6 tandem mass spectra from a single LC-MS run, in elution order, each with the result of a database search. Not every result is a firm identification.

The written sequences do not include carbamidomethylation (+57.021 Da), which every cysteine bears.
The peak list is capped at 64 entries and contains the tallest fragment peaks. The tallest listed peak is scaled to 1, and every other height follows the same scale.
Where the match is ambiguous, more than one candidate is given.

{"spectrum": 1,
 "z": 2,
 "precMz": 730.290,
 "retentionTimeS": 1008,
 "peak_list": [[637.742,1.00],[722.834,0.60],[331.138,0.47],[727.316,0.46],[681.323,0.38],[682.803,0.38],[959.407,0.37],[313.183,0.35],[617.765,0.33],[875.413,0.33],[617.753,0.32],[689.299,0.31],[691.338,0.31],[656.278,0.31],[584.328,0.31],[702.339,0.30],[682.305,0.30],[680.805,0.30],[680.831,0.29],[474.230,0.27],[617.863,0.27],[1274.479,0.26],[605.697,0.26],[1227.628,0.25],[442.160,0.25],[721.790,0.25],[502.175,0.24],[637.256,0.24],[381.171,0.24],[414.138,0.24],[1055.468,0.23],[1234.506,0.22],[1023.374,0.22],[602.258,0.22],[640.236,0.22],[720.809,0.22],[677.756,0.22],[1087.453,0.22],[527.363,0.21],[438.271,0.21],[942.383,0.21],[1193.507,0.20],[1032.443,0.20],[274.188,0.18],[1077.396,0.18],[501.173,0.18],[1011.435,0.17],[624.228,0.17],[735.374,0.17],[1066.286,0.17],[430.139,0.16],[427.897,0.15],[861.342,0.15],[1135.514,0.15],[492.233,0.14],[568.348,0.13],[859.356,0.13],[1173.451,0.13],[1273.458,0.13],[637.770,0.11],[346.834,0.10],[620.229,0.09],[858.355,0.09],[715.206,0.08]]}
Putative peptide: SVY(ph)ATMGDHENR (confidence 65%); alternatively S(ph)VYATMGDHENR (confidence 25%)
Source protein: Msx2-interacting protein (SPEN, Q96T58) | Neutral mass: 1458.565 Da
Assigned peaks for the first candidate: y6 = 727.316 | y7 = 858.355 | y8 = 959.407 | y10 = 1273.458 | b3 = 430.139 | b4 = 501.173 | y8-NH3 = 942.383 | y11-H2O^2 = 677.756

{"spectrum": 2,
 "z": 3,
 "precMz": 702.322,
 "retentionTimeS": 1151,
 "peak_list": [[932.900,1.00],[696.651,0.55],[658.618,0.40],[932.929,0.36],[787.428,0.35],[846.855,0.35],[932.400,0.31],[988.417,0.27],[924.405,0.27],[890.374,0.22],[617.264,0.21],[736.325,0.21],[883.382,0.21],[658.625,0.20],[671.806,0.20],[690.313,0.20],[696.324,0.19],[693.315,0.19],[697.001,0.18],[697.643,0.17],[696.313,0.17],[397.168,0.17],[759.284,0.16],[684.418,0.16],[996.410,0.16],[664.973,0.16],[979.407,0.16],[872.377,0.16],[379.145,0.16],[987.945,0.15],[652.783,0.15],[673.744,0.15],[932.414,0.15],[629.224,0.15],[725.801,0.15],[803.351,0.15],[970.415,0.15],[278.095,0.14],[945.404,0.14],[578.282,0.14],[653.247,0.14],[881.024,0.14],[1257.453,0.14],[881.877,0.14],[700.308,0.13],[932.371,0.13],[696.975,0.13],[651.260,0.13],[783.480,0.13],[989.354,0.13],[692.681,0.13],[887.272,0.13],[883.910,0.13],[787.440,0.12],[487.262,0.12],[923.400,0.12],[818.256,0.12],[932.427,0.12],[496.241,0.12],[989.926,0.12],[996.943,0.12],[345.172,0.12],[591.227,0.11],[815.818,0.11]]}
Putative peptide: LQTASDESY(ph)KDPTNIQSK (confidence 55%)
Neutral mass: 2103.944 Da
Assigned peaks: y7 = 787.428 | y15^2 = 881.877 | y16^2 = 932.400 | b15^2 = 872.377 | y3-NH3 = 345.172 | y11-H2O^2 = 671.806 | y12-H2O^2 = 736.325 | y16-H2O^2 = 923.400 | b11-NH3^2 = 651.260 | parent-H2O^3 = 696.313 | parent-NH3^3 = 696.651

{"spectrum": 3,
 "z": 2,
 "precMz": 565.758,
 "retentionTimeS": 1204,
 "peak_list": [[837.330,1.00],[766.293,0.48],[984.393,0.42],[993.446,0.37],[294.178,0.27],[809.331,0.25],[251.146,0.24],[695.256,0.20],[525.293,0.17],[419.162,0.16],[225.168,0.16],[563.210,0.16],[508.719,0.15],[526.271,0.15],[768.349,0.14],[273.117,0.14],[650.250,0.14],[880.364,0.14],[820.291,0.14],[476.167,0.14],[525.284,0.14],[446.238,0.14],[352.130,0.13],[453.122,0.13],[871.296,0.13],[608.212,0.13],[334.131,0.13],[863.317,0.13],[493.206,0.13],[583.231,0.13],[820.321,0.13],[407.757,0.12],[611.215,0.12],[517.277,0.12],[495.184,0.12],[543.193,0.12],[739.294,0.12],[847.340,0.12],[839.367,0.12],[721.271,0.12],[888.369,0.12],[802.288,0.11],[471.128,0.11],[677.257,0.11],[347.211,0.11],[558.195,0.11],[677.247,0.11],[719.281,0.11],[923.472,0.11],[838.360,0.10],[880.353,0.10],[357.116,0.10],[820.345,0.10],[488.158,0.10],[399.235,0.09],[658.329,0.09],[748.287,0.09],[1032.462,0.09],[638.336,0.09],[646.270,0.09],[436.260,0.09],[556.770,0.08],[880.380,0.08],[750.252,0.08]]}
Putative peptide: HLY(ph)NSAAFK (confidence 99%)
Modifications: phosphorylation on Y3 | Calculated mass: 1129.4958 Da | Bond coverage: 7 of 8 | Source protein: Interferon-related developmental regulator 1 (IFRD1, O00458) | Neutral mass: 1129.501 Da | Stretches of unproven order: Y3-N4
Assigned peaks: y2 = 294.178 | y4 = 436.260 | y7 = 880.364 | y8 = 993.446 | b2 = 251.146 | b4 = 608.212 | b5 = 695.256 | b6 = 766.293 | b7 = 837.330 | b7^2 = 419.162 | b8 = 984.393 | y7-NH3 = 863.317 | b3-H2O = 476.167 | b5-H2O = 677.247 | b6-H2O = 748.287 | b7-NH3 = 820.291 | a7 = 809.331 | internal LY(ph)NS = 558.195

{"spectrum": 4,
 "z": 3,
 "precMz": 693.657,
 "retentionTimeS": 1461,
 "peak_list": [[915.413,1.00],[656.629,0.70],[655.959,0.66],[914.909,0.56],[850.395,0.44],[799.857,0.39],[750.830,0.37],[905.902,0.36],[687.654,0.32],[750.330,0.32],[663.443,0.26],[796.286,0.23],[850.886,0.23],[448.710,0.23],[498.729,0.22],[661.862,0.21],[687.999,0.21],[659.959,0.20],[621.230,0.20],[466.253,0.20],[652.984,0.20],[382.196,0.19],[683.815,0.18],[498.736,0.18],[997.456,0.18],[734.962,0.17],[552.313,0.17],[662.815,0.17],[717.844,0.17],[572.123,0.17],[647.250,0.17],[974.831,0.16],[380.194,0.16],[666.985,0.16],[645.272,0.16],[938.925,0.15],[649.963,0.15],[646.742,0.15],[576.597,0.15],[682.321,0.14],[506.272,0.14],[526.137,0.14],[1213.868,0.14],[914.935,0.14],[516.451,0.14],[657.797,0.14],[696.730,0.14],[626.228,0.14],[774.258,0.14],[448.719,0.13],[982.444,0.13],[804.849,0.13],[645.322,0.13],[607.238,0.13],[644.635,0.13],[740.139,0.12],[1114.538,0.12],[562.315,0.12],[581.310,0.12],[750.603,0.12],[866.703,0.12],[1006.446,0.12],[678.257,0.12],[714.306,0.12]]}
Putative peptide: LHETVDATSETHIY(ph)QVR (confidence 90%)
Modifications: phosphorylation on Y14 | Calculated mass: 2077.9470 Da | Bond coverage: 7 of 16 | Source protein: Cleavage and polyadenylation specificity factor subunit 2 (CPSF2, Q9P2I0) | Neutral mass: 2077.949 Da | Stretches of unproven order: D6-E10, T11-I13, Y14-R17
Assigned peaks: y4 = 645.272 | y7^2 = 498.736 | y12^2 = 750.330 | y13^2 = 799.857 | y14^2 = 850.395 | y15^2 = 914.909 | y16^3 = 655.959 | b3 = 380.194 | b13^2 = 717.844 | y11-H2O^2 = 683.815 | y15-H2O^2 = 905.902 | parent-H2O^3 = 687.654 | y12^2 isotope = 750.830 | y15^2 isotope = 915.413

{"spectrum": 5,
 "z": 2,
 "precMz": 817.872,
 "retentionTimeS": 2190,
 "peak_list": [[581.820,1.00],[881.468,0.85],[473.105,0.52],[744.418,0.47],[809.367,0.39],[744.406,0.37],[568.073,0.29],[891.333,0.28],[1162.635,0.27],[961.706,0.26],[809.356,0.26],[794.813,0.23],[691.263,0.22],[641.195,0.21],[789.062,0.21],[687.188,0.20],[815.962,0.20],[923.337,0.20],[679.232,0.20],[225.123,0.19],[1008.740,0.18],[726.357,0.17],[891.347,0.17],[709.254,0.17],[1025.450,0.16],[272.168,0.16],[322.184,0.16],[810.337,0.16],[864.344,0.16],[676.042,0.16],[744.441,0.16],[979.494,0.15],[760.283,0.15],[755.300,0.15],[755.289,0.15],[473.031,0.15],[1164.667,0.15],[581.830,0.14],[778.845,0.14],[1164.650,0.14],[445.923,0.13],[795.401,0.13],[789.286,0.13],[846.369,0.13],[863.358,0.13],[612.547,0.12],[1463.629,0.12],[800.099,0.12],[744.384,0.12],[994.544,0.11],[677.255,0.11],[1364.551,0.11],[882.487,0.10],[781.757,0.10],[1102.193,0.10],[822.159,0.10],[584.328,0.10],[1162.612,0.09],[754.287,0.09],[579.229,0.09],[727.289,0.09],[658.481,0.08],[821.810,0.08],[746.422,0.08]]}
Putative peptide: NY(ph)DPALHPFEVPR (confidence 90%)
Modifications: phosphorylation on Y2 | Calculated mass: 1633.7290 Da | Bond coverage: 5 of 12 | Source protein: DDB1- and CUL4-associated factor 13 (DCAF13, Q9NV06) | Neutral mass: 1633.729 Da | Stretches of unproven order: N1-D3, P4-A5, P8-V11, P12-R13
Assigned peaks: y2 = 272.168 | y6 = 744.406 | y7 = 881.468 | y8 = 994.544 | y10 = 1162.635 | y10^2 = 581.820 | b3 = 473.105 | b5 = 641.195 | b6 = 754.287 | b7 = 891.333 | parent-NH3^2 = 809.356 | internal ALH = 322.184

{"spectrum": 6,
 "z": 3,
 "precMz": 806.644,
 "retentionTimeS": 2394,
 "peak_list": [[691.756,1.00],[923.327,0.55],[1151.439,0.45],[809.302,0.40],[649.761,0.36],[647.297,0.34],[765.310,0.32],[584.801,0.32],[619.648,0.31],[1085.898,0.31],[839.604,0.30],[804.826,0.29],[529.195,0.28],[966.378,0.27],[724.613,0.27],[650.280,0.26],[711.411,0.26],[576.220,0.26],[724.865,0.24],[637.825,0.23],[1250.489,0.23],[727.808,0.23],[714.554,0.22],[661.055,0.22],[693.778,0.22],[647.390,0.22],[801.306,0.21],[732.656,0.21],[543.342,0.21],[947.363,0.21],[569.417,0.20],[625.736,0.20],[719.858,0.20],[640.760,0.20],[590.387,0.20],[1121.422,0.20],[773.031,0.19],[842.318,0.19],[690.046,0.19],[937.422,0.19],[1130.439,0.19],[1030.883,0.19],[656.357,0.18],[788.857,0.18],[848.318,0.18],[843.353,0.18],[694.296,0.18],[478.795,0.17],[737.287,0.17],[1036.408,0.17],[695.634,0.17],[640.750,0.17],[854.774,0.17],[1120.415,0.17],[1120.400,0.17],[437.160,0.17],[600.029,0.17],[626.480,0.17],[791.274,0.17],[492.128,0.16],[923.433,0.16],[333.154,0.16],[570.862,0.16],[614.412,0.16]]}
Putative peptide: RSAAEMY(ph)GSSFDLDY(ph)DFQR (confidence 85%)
Modifications: phosphorylation on Y7 and phosphorylation on Y15 | Calculated mass: 2416.9073 Da | Bond coverage: 5 of 18 | Source protein: Isoform C1 of Heterogeneous nuclear ribonucleoproteins C1/C2 (HNRNPC, P07910-2) | Neutral mass: 2416.910 Da | Stretches of unproven order: R1-Y7, G8-S10, D14-R19
Assigned peaks: y6 = 923.327 | y7 = 1036.408 | y8 = 1151.439 | y8^2 = 576.220 | y9^2 = 649.761 | y12^2 = 765.310 | b10 = 1120.415 | b12^2 = 691.756 | y5-NH3 = 791.274 | y9-H2O^2 = 640.750 | b11-NH3^2 = 625.736 | b10 isotope = 1121.422

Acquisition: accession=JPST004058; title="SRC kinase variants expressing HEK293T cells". The sample was prepared from Homo sapiens. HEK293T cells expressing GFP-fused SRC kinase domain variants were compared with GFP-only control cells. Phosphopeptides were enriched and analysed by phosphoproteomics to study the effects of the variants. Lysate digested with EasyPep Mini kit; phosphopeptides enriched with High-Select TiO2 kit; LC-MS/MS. Conditions of this sample: strain: HEK293T; material: cell lysate; extract: TiO2 phosphopeptide enrichment. The sample was digested using trypsin.